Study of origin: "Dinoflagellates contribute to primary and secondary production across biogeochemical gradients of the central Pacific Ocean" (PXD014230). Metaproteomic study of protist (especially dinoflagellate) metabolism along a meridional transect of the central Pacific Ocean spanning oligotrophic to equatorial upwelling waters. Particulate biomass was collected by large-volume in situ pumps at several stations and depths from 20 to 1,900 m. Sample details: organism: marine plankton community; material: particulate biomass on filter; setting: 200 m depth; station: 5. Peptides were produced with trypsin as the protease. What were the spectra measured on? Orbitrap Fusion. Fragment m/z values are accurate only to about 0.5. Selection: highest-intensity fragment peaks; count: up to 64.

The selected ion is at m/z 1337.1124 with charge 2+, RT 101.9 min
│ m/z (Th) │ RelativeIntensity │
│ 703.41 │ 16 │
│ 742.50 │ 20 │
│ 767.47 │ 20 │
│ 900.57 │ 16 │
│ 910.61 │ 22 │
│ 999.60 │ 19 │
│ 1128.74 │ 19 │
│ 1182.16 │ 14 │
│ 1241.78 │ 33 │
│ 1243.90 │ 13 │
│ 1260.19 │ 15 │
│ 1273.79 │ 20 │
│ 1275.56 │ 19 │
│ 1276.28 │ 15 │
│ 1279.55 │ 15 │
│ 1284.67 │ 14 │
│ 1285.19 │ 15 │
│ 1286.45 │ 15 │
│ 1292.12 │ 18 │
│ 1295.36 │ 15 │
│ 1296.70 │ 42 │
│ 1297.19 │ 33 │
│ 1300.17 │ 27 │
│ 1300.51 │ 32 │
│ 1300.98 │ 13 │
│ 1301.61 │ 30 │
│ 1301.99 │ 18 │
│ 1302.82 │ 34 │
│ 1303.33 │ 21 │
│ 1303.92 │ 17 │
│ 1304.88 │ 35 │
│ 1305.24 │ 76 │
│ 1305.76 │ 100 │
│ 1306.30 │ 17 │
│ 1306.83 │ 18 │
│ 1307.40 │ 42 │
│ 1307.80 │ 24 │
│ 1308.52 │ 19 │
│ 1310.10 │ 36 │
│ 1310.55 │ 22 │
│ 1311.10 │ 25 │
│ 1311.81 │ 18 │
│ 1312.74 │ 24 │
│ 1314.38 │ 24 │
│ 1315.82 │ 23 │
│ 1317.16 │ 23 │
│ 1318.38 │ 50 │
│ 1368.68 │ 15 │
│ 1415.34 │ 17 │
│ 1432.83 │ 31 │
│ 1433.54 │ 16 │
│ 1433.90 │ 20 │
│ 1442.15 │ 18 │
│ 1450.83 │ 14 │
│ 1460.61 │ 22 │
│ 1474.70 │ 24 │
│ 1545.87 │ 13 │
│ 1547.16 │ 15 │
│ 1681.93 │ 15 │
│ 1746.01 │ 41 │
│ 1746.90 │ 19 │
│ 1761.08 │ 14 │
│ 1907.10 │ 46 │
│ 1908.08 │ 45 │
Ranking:
1. AYHEQLSVAEITNSSFEPASM[+15.9949]M[+15.9949]AK [good, 90%]
Modifications: oxidation on M21 and oxidation on M22
Formula: C114H177N29O41S2
Theoretical neutral mass: 2672.2098 Da
Share of listed intensity explained: 24%
Bonds covered: 7 of 23
Stretches of unproven order: Y2-L6, S7-V8, T12-E17, P18-K24
Marked peaks: 742.50 is b6, 767.47 is y7, 900.57 is a8, 910.61 is b8-H2O, 999.60 is b9, 1128.74 is b10, 1241.78 is b11, 1301.99 is y23^2+, 1432.83 is y13, 1545.87 is y14, 1746.01 is y16, 1746.90 is y16 13C, 1761.08 is b16-NH3, 1907.10 is b17, 1908.08 is b17 13C